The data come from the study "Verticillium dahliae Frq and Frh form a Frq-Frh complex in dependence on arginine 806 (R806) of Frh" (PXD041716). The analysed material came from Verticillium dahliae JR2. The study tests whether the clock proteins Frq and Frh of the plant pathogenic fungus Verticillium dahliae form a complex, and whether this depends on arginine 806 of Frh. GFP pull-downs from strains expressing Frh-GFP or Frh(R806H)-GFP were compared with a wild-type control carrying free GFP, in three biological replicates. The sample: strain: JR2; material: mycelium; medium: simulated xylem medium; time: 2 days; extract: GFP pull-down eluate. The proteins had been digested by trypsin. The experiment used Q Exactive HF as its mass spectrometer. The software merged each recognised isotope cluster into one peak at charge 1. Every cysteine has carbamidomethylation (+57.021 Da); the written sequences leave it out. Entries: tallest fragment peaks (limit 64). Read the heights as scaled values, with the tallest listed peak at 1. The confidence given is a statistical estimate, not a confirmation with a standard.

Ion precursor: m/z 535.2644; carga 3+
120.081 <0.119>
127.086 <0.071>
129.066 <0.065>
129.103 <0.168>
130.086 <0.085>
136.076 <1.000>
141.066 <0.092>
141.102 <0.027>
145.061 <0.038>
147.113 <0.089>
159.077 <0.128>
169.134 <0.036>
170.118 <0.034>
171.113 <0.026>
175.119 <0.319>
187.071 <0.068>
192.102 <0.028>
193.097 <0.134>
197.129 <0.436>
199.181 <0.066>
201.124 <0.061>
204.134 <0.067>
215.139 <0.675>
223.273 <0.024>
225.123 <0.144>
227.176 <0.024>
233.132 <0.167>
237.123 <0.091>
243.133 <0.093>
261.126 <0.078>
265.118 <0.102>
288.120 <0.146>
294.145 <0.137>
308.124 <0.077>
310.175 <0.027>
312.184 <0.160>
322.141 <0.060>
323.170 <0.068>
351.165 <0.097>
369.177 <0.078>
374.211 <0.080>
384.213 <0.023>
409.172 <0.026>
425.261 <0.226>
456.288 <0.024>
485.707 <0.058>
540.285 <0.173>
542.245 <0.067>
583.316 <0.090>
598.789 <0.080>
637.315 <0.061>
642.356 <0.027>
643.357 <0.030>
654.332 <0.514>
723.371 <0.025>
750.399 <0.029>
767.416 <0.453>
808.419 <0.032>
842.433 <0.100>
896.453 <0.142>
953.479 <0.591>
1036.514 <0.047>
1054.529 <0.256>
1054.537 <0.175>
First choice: ELSGYTGELNDLHR
Posterior probability: 99%
Lower-ranked matches: none in contention
PTMs: none
Formula: C68H106N20O25
Calculated monoisotopic mass: 1602.7638 Da
Precursor error: +4.7 ppm
Backbone bonds with an ion: 9 of 13
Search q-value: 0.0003
Measured neutral mass: 1602.771 Da
Matched peaks: 175.119 -> y1, 425.261 -> y3, 540.285 -> y4, 654.332 -> y5, 767.416 -> y6, 384.213 -> y6(2+), 896.453 -> y7, 953.479 -> y8, 1054.529 -> y9, 243.133 -> b2, 750.399 -> y6-17, 1036.514 -> y9-18, 225.123 -> b2-18, 369.177 -> b4-18, 215.139 -> a2, 141.066 -> int(TG-18), 145.061 -> int(SG), 159.077 -> int(TG), 187.071 -> int(GE), 201.124 -> int(LS), 237.123 -> int(YT-28), 265.118 -> int(YT), 288.120 -> int(TGE), 308.124 -> int(SGY), 322.141 -> int(GYT), 409.172 -> int(SGYT), 136.076 -> imm Y